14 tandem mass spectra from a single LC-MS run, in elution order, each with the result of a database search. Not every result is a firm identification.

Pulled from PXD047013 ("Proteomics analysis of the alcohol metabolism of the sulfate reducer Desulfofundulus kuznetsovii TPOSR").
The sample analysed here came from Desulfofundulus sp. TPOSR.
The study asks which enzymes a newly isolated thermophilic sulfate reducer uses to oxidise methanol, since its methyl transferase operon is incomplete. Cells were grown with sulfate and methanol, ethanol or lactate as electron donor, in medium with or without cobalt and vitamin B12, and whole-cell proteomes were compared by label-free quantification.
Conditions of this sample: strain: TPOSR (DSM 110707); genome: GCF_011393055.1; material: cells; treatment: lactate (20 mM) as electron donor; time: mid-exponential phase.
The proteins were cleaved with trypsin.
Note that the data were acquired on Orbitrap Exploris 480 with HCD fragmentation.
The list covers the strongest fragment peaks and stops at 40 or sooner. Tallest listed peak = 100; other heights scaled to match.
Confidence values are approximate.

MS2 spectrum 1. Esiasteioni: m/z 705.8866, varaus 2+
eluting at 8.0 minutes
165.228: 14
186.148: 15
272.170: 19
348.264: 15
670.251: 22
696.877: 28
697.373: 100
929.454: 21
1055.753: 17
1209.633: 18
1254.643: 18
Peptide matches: {"RESYQHKPIPR": "very likely, 90%"}
Modifications: none
Chemical formula: C62H99N21O17
Mass error: +4.2 ppm
Matched peaks: 272.170 y2; 696.877 p-H2O^2; 697.373 p-NH3^2; 929.454 b7; 1254.643 y10

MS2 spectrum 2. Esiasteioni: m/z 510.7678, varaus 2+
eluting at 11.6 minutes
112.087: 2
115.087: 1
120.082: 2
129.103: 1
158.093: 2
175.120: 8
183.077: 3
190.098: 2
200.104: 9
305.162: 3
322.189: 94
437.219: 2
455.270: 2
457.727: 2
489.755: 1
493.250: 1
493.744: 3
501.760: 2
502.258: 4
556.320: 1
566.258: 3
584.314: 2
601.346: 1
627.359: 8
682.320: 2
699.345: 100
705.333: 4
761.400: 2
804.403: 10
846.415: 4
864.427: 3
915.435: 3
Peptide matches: {"AQVREDFR": "near certain, 99%"}
Modifications: none
Chemical formula: C43H69N15O14
Mass error: +6.1 ppm
Matched peaks: 112.087 Imm-R-NH3; 120.082 Imm-F; 158.093 y1-NH3; 175.120 y1; 183.077 b2-NH3; 200.104 b2; 305.162 y2-NH3; 322.189 y2; 437.219 y3; 455.270 b4; 501.760 p-H2O^2; 502.258 p-NH3^2; 556.320 a5; 566.258 y4; 584.314 b5; 682.320 b6-NH3; 699.345 b6; 705.333 y5-NH3; 804.403 y6-NH3; 846.415 b7

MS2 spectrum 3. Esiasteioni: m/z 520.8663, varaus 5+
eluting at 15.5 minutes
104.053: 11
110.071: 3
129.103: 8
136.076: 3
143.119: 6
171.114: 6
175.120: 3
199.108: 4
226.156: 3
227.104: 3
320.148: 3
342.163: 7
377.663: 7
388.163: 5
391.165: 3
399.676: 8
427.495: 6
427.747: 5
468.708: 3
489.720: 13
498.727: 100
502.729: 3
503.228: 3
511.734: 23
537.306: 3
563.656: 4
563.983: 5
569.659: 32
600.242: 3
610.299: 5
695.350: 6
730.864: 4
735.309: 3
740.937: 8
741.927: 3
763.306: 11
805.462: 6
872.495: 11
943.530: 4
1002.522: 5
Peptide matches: {"SYHPDYMPEATRPVKVGPNKGEK": "very likely, 90%"}
Modifications: none
Chemical formula: C115H178N32O35S
Mass error: +3.8 ppm
Matched peaks: 104.053 Imm-M; 110.071 Imm-H; 129.103 y1-H2O; 136.076 Imm-Y; 388.163 b3; 537.306 y15^3; 569.659 y16^3; 600.242 b5; 735.309 a6; 740.937 y14^2; 763.306 b6; 805.462 y15^2

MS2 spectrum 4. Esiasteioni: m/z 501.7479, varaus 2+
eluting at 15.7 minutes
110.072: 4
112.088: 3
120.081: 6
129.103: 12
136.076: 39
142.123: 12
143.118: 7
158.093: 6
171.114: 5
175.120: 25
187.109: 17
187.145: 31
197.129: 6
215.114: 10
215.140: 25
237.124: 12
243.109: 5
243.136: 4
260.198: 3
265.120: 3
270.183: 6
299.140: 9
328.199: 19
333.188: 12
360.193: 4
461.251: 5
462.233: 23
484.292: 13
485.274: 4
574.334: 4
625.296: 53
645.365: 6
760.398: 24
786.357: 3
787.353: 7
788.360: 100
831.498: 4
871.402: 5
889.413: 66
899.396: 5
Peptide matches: {"ITYYESAR": "very likely, 90%"}
Modifications: none
Chemical formula: C45H67N11O15
Mass error: -0.6 ppm
Matched peaks: 112.088 Imm-R-NH3; 136.076 Imm-Y; 158.093 y1-NH3; 175.120 y1; 187.145 a2; 197.129 b2-H2O; 215.140 b2; 237.124 internal TY-CO; 265.120 internal TY; 333.188 y3; 360.193 b3-H2O; 462.233 y4; 625.296 y5; 788.360 y6; 871.402 y7-H2O; 889.413 y7

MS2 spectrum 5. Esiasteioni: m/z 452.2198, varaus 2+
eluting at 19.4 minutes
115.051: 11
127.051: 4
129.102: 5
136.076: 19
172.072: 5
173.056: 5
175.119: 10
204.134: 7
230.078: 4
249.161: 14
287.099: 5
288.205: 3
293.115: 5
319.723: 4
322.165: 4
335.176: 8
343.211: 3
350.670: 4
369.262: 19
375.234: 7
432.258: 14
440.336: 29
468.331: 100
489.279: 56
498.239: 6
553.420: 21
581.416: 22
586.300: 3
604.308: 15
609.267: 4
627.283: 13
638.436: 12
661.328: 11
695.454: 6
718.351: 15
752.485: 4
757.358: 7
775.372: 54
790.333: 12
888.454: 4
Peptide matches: {"LYEYMGK": "very likely, 90%"}
Modifications: none
Chemical formula: C42H62N8O12S
Mass error: +4.7 ppm
Matched peaks: 129.102 y1-H2O; 136.076 Imm-Y; 204.134 y2; 249.161 a2; 335.176 y3; 498.239 y4; 609.267 y5-H2O; 627.283 y5
Probably co-isolated: RVLVIGGGDGGSIR, charge 3, m/z 452.60; its peaks: 175.119 y1; 288.205 y2; 369.262 b3; 375.234 y3; 432.258 y4; 468.331 b4; 489.279 y5; 581.416 b5; 604.308 y6; 638.436 b6; 661.328 y7; 695.454 b7; 718.351 y8; 775.372 y9; 888.454 y10

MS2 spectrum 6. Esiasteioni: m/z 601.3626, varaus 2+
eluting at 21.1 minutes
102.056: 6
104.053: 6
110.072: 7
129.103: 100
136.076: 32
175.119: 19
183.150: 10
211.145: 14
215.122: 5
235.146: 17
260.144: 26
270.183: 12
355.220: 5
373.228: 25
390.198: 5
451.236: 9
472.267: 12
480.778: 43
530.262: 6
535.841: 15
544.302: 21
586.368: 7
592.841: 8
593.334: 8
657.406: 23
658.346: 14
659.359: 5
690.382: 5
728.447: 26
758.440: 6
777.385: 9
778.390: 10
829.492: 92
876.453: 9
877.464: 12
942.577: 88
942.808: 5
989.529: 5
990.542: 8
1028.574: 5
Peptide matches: {"MKITAAQALVR": "near certain, 99%"}
Modifications: none
Chemical formula: C52H96N16O14S
Mass error: +7.8 ppm
Matched peaks: 104.053 Imm-M; 175.119 y1; 260.144 b2; 355.220 b3-H2O; 373.228 b3; 535.841 y10^2; 586.368 y5; 592.841 p-NH3^2; 657.406 y6; 728.447 y7; 829.492 y8; 942.577 y9

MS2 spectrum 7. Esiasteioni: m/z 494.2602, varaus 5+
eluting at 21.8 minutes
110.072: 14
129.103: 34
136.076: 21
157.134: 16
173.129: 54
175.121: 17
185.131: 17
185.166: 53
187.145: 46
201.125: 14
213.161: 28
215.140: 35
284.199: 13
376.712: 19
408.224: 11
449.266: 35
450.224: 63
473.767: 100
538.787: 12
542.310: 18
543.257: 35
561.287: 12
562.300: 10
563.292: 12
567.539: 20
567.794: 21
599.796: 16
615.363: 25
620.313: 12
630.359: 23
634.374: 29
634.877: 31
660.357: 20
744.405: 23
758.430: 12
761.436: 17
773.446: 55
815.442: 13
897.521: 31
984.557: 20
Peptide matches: {"SLDDKIEKDYQSVPPHGGNLVR": "toss-up, 60%", "another sequence or form": "toss-up, 40%"}
Matched peaks: 110.072 Imm-H; 136.076 Imm-Y; 173.129 a2; 175.121 y1; 201.125 b2; 376.712 y7^2; 473.767 y9^2; 615.363 y6

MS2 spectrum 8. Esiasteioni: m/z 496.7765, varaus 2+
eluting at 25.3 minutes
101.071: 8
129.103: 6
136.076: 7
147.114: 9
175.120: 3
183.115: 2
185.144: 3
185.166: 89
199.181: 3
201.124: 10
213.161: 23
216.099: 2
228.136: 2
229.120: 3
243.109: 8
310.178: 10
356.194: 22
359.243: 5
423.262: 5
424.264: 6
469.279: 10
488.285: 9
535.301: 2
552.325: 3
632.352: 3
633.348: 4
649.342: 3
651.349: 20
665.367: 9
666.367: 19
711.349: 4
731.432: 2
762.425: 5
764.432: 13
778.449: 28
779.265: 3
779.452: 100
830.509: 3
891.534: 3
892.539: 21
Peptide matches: {"EVIYELAR": "very likely, 90%"}
Modifications: none
Chemical formula: C45H73N11O14
Mass error: +4.6 ppm
Matched peaks: 136.076 Imm-Y; 175.120 y1; 201.124 a2; 229.120 b2; 359.243 y3; 488.285 y4; 651.349 y5; 764.432 y6

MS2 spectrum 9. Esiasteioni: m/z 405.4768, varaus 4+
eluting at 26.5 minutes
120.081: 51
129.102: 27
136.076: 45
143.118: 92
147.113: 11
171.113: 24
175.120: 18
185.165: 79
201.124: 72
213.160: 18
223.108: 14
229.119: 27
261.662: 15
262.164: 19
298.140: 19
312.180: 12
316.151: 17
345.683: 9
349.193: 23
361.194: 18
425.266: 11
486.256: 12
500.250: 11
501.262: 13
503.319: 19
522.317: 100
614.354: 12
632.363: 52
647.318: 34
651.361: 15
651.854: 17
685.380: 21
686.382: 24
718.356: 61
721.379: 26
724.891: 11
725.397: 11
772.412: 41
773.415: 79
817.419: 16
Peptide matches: {"AVFDRIDAVEDKIK": "very likely, 90%"}
Modifications: none
Chemical formula: C72H119N19O23
Mass error: +3.4 ppm
Matched peaks: 120.081 Imm-F; 129.102 y1-H2O; 143.118 a2; 147.113 y1; 171.113 b2; 486.256 internal EDKI; 500.250 internal DRID; 503.319 y4; 614.354 y5-H2O; 632.363 y5; 651.361 y11^2; 724.891 y12^2; 725.397 y12^2+i; 817.419 b7

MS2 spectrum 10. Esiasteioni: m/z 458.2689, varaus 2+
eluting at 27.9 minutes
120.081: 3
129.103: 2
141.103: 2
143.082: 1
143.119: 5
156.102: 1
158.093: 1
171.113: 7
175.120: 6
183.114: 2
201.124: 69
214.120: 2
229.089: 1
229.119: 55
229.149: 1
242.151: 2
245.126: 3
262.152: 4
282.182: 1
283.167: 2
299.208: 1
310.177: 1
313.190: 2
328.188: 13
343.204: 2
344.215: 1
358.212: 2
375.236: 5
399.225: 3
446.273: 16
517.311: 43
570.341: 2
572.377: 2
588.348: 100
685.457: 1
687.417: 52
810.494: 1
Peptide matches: {"DLVAAALSR": "near certain, 99%"}
Modifications: none
Chemical formula: C39H70N12O13
Mass error: +5.1 ppm
Matched peaks: 143.082 internal AA; 143.119 internal VA-CO; 158.093 y1-NH3; 171.113 internal VA; 175.120 y1; 201.124 a2; 214.120 internal AAA; 229.119 b2; 242.151 internal VAA; 245.126 y2-NH3; 262.152 y2; 310.177 b3-H2O; 313.190 internal VAAA; 328.188 b3; 344.215 y7^2; 358.212 y3-NH3; 375.236 y3; 399.225 b4; 446.273 y4; 517.311 y5; 570.341 y6-H2O; 588.348 y6; 687.417 y7

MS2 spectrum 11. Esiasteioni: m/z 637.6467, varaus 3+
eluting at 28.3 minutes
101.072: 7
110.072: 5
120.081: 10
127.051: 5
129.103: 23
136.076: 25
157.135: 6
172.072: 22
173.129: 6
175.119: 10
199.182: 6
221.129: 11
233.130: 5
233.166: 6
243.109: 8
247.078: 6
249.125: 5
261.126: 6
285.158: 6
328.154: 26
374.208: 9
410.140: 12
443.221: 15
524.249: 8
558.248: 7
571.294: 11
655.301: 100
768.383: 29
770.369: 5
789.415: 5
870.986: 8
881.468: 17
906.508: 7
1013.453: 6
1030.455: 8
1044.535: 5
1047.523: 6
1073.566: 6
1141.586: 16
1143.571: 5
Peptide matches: {"GNLNQAGDPYLLPDMHR": "near certain, 99%"}
Modifications: none
Chemical formula: C82H127N25O26S
Mass error: +4.1 ppm
Matched peaks: 101.072 Imm-Q; 110.072 Imm-H; 136.076 Imm-Y; 172.072 b2; 175.119 y1; 233.130 internal PY-CO; 243.109 internal NQ; 247.078 internal DM; 261.126 internal PY; 285.158 b3; 328.154 y5^2; 374.208 internal PYL; 443.221 y3; 558.248 y4; 571.294 y9^2; 655.301 y5; 768.383 y6; 881.468 y7; 1030.455 b10; 1044.535 y8; 1141.586 y9

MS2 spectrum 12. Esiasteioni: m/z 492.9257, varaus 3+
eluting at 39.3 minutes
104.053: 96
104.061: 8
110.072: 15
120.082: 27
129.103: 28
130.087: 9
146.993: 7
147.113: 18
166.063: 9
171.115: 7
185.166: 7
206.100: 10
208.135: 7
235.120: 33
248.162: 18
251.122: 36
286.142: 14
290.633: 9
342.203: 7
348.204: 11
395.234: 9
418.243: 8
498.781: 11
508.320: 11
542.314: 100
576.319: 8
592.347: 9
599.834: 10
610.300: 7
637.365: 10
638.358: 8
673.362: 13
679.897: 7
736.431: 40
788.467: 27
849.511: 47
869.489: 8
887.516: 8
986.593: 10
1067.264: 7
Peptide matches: {"MFDPHLVELFTK": "near certain, 99%"}
Modifications: none
Chemical formula: C70H105N15O18S
Mass error: +4.7 ppm
Matched peaks: 104.053 Imm-M; 110.072 Imm-H; 120.082 Imm-F; 129.103 y1-H2O; 130.087 y1-NH3; 147.113 y1; 235.120 internal PH; 248.162 y2; 251.122 a2; 342.203 internal LVE; 348.204 internal PHL; 395.234 y3; 508.320 y4; 542.314 y9^2; 576.319 internal PHLVE; 599.834 y10^2; 637.365 y5; 673.362 y11^2; 736.431 y6; 849.511 y7; 986.593 y8

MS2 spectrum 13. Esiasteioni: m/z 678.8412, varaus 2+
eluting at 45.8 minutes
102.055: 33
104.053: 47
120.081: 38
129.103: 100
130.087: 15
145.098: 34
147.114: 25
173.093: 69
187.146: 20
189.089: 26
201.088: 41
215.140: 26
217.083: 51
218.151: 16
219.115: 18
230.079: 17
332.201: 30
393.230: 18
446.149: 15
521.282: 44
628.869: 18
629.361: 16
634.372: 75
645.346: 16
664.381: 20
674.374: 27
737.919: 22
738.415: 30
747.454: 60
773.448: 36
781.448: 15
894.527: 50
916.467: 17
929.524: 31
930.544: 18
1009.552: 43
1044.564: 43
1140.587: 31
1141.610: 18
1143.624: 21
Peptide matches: {"TDMDFLIQFAR": "near certain, 99%"}
Modifications: none
Chemical formula: C61H93N15O18S
Mass error: +9.9 ppm
Matched peaks: 104.053 Imm-M; 120.081 Imm-F; 189.089 a2; 217.083 b2; 393.230 y3; 521.282 y4; 634.372 y5; 747.454 y6; 894.527 y7; 1009.552 y8; 1140.587 y9
Probably co-isolated: GGDDTLFALVDGVVSFHRK, charge 3, m/z 678.36; its peaks: 147.114 y1; 230.079 b3; 674.374 y5; 773.448 y6; 1044.564 y9

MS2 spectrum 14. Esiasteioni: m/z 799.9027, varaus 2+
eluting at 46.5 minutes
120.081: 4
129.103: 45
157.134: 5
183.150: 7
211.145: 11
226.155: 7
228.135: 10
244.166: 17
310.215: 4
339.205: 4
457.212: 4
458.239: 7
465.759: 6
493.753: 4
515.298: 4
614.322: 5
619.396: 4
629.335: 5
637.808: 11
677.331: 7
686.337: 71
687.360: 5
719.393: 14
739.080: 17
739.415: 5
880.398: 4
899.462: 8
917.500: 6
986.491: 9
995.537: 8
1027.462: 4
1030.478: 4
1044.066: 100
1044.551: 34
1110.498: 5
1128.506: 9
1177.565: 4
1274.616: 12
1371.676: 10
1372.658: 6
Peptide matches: {"INPPFDEFFFTPK": "near certain, 99%"}
Modifications: none
Chemical formula: C80H107N15O20
Mass error: +5.7 ppm
Matched peaks: 120.081 Imm-F; 129.103 y1-H2O; 226.155 y2-H2O; 228.135 b2; 244.166 y2; 457.212 internal PPFD; 458.239 y7^2; 637.808 y10^2; 677.331 y11-H2O^2; 686.337 y11^2; 1030.478 y8; 1177.565 y9; 1274.616 y10; 1371.676 y11